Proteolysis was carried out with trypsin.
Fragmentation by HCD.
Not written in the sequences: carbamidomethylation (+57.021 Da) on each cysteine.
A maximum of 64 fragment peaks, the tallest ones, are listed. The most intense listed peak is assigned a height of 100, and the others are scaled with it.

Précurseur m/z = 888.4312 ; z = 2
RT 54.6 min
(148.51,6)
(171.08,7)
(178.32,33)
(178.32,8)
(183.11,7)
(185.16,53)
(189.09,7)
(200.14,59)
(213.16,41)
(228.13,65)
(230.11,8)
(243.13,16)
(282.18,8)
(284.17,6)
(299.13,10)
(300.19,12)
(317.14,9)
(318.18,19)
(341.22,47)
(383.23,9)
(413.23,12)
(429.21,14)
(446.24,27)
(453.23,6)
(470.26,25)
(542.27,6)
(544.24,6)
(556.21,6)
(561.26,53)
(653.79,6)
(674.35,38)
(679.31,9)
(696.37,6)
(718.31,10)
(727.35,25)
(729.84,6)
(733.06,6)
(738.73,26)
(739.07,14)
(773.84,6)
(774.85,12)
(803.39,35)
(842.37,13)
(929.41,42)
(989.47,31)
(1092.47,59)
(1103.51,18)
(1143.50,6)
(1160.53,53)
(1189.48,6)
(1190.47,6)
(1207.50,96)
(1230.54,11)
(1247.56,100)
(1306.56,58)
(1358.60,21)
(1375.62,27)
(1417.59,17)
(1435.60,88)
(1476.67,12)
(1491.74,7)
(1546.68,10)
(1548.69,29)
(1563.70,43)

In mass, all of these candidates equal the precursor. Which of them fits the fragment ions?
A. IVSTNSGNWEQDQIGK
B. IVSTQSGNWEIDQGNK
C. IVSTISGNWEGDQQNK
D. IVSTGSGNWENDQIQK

Final answer: B, IVSTQSGNWEIDQGNK. Matched b and y ions stand at 5 for A, 14 for B, 5 for C and 5 for D.

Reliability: 0.99
Fragment assignments: 1247.56 -> y11, 561.26 -> y5, 185.16 -> a2, 1160.53 -> y10, 1563.70 -> y14, 213.16 -> b2, 674.35 -> y6, 803.39 -> y7, 989.47 -> y8, 446.24 -> y4, 1375.62 -> y12, 1358.60 -> y12-NH3, 318.18 -> y3, 1103.51 -> y9, 243.13 -> internal EI, 429.21 -> y4-NH3, 300.19 -> b3, 1476.67 -> y13, 1230.54 -> y11-NH3, 299.13 -> internal STQ-H2O, 1546.68 -> y14-NH3, 383.23 -> b4-H2O, 317.14 -> internal STQ, 679.31 -> y12-H2O^2, 282.18 -> b3-H2O, 230.11 -> internal TQ, 171.08 -> internal ST-H2O, 189.09 -> internal ST, 773.84 -> y14-NH3^2, 729.84 -> y13-H2O^2, 1143.50 -> y10-NH3, 544.24 -> y5-NH3